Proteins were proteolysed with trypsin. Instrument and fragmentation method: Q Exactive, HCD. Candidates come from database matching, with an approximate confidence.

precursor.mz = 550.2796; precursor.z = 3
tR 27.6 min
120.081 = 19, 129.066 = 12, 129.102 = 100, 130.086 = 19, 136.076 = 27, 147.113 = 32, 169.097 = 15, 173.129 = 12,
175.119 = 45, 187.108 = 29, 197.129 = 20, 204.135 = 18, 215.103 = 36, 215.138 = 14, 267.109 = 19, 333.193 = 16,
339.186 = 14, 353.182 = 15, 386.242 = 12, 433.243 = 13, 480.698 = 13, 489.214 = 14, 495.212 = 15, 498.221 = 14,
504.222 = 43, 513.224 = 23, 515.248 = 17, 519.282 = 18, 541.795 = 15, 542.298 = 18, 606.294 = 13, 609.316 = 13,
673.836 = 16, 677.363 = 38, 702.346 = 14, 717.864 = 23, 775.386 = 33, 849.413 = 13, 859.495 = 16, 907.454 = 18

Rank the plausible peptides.
VDAQEAKTEPFTQGK
Assignment confidence: 99%

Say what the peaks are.
y1-H2O	129.102
y6	677.363
b2	215.103
y14++	775.386
y1	147.113
a2	187.108
y13++	717.864
imm F	120.081
y1-NH3	130.086
y8	907.454
y2	204.135
y12-NH3++	673.836
y6++	339.186
y4	433.243
y11-H2O++	609.316

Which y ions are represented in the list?
y1, y2, y4, y6, y8, y13 and y14.

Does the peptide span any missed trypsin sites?
It contains 1, located after K7.

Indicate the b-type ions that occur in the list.
b2.

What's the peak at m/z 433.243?
m/z 433.243 = y4; the last 4 residues (TQGK), charge 1+.